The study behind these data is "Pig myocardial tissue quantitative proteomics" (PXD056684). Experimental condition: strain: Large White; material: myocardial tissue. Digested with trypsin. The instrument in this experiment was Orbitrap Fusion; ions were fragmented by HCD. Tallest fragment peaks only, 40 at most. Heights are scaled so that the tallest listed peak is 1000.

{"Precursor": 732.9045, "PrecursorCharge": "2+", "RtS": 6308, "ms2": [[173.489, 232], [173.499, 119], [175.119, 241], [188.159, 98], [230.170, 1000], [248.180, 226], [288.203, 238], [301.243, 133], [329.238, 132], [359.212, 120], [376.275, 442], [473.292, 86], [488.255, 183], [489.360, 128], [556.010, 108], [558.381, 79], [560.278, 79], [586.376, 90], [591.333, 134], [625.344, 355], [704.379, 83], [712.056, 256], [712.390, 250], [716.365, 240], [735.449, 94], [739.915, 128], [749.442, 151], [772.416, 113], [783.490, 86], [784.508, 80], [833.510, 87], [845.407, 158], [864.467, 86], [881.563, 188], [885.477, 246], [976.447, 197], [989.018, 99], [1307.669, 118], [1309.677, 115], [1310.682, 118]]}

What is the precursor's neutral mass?
A neutral mass of 1463.794 Da follows from (m/z − 1.00728) × 2.

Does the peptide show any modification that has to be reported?
Yes. Modification list: a TMT 6/10/11-plex tag on the N-terminus and a TMT 6/10/11-plex tag on K8.

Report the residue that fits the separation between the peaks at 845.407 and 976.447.
The interval measures 131.040 and matches methionine (M), residue mass 131.040.

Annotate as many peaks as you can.
230.170 tag ion; 359.212 b1; 376.275 y1; 488.255 b2; 489.360 y2; 716.365 b4; 749.442 y4; 845.407 b5; 864.467 y5; 976.447 b6

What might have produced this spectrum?
[+229.1629]-EEIDEMIK[+229.1629]
Match confidence: firm

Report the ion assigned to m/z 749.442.
m/z 749.442 corresponds to y4, i.e. the last 4 residues (EMIK), charge 1+.

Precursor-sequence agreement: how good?
Theoretical m/z = 732.9046, thus error = -0.2 ppm.

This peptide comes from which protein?
MYL2 (MYL2, Q8MHY0), residues 64 to 71; number of other genes with the same peptide: 1.

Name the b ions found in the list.
b1, b2, b4, b5 and b6.